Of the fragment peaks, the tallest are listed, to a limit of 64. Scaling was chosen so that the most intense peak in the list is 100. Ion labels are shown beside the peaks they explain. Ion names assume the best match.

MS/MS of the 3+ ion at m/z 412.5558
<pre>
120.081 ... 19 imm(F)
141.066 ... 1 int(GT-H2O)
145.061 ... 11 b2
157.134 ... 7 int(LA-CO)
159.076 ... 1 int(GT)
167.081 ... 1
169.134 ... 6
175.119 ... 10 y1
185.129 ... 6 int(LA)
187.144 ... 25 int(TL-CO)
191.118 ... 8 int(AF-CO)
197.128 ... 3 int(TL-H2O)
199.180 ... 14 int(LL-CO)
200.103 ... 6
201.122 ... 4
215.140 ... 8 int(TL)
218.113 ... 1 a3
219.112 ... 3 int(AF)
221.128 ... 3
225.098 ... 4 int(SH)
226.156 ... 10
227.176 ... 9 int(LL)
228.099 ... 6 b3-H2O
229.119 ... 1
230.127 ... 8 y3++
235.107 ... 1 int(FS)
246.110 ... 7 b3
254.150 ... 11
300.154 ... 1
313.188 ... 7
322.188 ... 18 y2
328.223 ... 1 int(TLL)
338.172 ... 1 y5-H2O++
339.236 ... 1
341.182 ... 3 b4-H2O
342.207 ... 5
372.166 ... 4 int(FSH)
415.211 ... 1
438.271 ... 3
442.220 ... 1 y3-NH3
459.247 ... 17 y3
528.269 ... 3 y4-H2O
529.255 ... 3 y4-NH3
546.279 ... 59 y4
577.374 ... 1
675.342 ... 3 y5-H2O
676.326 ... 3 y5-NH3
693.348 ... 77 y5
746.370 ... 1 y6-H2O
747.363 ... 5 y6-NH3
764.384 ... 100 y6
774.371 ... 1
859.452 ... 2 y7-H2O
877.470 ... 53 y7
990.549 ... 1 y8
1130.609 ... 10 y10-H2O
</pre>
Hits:
1) SGTLLAFSHFR	very strong
Modified residues: none; Elemental formula: C57H86N16O15; Monoisotopic mass: 1234.6459 Da; Share of listed intensity explained: 89%; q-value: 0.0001; Protein match: N-alpha-acetyltransferase 40 (LOC113498728, A0A7E5W2C7); Protein's organism: Trichoplusia ni; Residues whose order the peaks leave open: S1-G2

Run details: The study covers Spodoptera frugiperda and Trichoplusia ni. Protein digestion was performed with trypsin. Fragment m/z values are singly charged equivalents where a charge could be assigned, and as recorded otherwise.